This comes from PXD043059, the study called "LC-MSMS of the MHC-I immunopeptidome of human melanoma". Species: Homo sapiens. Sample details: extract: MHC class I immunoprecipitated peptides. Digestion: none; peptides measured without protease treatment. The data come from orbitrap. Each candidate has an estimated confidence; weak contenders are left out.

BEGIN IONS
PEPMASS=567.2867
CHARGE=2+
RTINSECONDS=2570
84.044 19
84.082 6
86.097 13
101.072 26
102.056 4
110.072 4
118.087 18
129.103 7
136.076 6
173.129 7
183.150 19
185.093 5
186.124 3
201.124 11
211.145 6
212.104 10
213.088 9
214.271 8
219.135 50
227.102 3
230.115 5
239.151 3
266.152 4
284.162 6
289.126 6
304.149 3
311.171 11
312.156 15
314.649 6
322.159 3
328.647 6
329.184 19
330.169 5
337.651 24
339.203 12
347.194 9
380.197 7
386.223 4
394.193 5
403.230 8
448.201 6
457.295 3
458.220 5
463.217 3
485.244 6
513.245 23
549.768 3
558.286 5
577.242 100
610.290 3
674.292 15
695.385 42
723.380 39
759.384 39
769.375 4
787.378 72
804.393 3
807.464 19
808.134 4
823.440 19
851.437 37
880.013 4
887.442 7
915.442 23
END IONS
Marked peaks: {"b5": 577.24, "b7": 787.38, "y2": 219.14, "a7": 759.38, "b7-CH4SO": 723.38, "b8-CH4SO": 851.44, "imm(Q)": 101.07, "b6++": 337.65, "b5-CH4SO": 513.25, "b8": 915.44, "y3-H2O": 329.18, "int. PI-CO": 183.15, "imm(E-H2O)": 84.04, "y1": 118.09, "b6": 674.29, "imm(L/I)": 86.10, "int. PIQ": 339.20, "y2-H2O": 201.12, "int. QT-H2O": 212.10, "y3": 347.19, "a8": 887.44, "int. PI": 211.15, "b6-H2O++": 328.65, "b5++": 289.13, "b4": 448.20, "int. QT": 230.12, "y3-NH3": 330.17, "b7++": 394.19, "precursor-H2O++": 558.29, "b8++": 458.22, "imm(E)": 102.06, "b7-H2O": 769.38, "int. EP": 227.10, "b2": 304.15}
Plausible peptides:
* RM(ox)SGEPIQTV (confidence 0.99)
Formula: C46H80N14O17S | Precursor error: +3.7 ppm | Explained intensity: 74% | Bond coverage: 7 of 9 | Protein: Regulation of nuclear pre-mRNA domain-containing protein 2 (RPRD2, Q5VT52) | Neutral mass: 1132.559 Da